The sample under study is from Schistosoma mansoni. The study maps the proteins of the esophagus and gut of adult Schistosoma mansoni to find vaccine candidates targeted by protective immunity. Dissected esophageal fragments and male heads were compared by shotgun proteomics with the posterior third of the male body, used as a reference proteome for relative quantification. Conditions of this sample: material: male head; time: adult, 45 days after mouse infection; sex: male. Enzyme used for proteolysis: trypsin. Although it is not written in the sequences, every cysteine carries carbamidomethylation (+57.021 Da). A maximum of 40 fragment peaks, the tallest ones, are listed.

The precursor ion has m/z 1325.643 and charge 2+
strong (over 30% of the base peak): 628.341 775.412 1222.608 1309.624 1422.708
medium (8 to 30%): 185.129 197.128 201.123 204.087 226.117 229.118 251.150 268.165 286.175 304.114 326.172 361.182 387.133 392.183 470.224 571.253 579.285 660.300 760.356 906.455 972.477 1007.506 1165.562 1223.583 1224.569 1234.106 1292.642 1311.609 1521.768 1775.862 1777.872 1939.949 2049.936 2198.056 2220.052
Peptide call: ALTSDIGGSSSTTQFTEAVLEQAHIS
Posterior probability: 0.60
Neutral mass: 2649.271 Da
What each peak is: 201.123 y2-18 | 185.129 b2 | 470.224 b5-18 | 1224.569 y24-18(2+) | 268.165 b3-18 | 2049.936 y20 | 286.175 b3